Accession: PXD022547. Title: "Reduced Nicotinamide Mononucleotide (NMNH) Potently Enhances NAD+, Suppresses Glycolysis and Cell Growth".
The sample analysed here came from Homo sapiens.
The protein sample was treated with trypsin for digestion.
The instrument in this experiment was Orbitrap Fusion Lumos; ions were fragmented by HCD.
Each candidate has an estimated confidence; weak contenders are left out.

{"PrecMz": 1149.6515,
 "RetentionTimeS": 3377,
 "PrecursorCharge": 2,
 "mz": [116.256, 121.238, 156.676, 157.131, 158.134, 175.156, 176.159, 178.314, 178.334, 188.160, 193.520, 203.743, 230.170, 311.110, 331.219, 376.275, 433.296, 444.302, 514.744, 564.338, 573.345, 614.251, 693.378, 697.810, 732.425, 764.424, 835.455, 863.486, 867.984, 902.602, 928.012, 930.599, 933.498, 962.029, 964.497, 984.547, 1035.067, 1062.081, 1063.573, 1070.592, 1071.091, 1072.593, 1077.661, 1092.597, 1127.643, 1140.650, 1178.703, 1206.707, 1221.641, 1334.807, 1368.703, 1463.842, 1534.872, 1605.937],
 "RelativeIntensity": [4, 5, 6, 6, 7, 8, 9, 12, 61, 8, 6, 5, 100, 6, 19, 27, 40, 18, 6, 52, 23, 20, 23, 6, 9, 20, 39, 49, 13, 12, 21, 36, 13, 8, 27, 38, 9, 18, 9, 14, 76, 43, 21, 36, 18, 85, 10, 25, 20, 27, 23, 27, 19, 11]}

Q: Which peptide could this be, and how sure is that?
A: TIEK[TMT6plex]FEK[TMT6plex]EAAEMGK[TMT6plex] (confident)

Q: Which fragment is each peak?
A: cleaved tag (230.170); y1 (376.275); y2 (433.296); y3 (564.338); y4 (693.378); b8²⁺ (732.425); y5 (764.424); y6 (835.455); b11²⁺ (867.984); b12²⁺ (933.498); b13²⁺ (962.029); y7 (964.497); p-H2O²⁺ (1140.650); b7 (1334.807); b8 (1463.842); b9 (1534.872); b10 (1605.937)

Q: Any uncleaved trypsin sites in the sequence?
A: Yes: after K4 and K7 (2 in all).

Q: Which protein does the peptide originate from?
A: Elongation factor 1-alpha 1 (EEF1A1, P68104), residues 38 to 51; it is shared, with other genes numbering 2.

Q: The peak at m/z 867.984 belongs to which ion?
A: m/z 867.984 is due to b11²⁺, that is, the first 11 residues (TIEKFEKEAAE), charge 2+.

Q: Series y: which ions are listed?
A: y1, y2, y3, y4, y5, y6 and y7.